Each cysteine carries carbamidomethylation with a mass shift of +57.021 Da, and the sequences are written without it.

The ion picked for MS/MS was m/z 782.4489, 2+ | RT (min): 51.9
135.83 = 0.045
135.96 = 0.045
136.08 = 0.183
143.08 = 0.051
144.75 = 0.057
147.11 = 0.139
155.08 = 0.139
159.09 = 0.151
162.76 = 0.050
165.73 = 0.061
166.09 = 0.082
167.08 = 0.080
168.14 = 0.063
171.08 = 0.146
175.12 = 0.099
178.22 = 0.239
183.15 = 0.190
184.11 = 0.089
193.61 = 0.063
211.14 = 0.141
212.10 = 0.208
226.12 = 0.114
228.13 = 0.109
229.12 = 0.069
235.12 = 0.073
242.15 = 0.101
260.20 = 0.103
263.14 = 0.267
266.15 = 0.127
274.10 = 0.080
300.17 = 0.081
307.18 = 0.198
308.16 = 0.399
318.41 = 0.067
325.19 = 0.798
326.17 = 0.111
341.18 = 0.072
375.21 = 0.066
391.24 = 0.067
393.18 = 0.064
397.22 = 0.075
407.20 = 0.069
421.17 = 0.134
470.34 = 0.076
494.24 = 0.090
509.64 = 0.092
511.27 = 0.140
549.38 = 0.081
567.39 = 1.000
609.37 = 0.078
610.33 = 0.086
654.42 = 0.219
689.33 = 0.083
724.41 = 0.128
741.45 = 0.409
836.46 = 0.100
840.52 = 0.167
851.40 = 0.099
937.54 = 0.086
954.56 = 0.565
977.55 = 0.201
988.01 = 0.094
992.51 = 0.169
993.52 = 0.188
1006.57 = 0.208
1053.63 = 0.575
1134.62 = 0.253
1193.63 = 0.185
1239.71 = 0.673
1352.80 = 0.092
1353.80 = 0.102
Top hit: NPIWVNVSSPPLLK, almost certain
Calculated mass: 1562.8821 Da
Matched intensity: 58%
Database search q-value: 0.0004
Observed mass: 1562.883 Da
Residues whose order the peaks leave open: N1-P2, P11-L12
Interpreted peaks: y1 at 147.11, imm(W) at 159.09, internal PI-CO at 183.15, a2 at 184.11, internal PI at 211.14, b2 at 212.10, y2 at 260.20, internal IW at 300.17, b3-H2O at 307.18, b3-NH3 at 308.16, b3 at 325.19, internal PIW at 397.22, y4 at 470.34, b4-NH3 at 494.24, b4 at 511.27, y5 at 567.39, b5 at 610.33, y6 at 654.42, y7 at 741.45, y8 at 840.52, y9-NH3 at 937.54, y9 at 954.56, y10 at 1053.63, y11 at 1239.71, y12 at 1352.80, y12 M+1 at 1353.80

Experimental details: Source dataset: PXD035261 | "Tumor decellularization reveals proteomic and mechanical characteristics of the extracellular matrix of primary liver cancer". The sample derives from Homo sapiens. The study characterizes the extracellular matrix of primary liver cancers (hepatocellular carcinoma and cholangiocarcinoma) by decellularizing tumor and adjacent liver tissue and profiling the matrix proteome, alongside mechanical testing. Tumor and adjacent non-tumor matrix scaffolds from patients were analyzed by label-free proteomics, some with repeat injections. The protein sample was treated with trypsin for digestion. The fragmentation method was HCD, and the measurements were made on Orbitrap Fusion Lumos.